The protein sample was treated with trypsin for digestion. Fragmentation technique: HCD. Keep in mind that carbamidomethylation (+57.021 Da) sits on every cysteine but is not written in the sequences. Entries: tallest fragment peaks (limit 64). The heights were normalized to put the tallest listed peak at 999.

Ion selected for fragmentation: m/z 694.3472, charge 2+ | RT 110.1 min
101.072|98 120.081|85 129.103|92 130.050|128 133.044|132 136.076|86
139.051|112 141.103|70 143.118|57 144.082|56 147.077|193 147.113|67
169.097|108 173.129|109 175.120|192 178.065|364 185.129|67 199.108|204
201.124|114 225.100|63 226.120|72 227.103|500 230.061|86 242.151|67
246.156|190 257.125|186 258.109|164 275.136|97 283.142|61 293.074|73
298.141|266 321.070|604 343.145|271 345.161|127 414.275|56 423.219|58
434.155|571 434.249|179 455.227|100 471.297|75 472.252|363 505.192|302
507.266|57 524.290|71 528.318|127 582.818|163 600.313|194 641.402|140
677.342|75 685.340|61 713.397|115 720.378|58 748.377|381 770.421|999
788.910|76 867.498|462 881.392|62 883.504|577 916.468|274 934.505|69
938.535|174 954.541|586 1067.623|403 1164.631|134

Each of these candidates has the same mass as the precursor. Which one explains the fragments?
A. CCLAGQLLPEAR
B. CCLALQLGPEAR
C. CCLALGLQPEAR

Answer: C

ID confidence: firm, 99%
Assignments: 175.120 is y1; 246.156 is y2; 472.252 is y4; 600.313 is y5; 713.397 is y6; 770.421 is y7; 883.504 is y8; 954.541 is y9; 1067.623 is y10; 321.070 is b2; 434.155 is b3; 505.192 is b4; 455.227 is y4-NH3; 133.044 is a1; 293.074 is a2; 685.340 is precursor-H2O++; 185.129 is internal-LA; 199.108 is internal-PE-CO; 226.120 is internal-QP; 227.103 is internal-PE; 242.151 is internal-LQ; 298.141 is internal-PEA; 345.161 is internal-CLA; 101.072 is imm. Q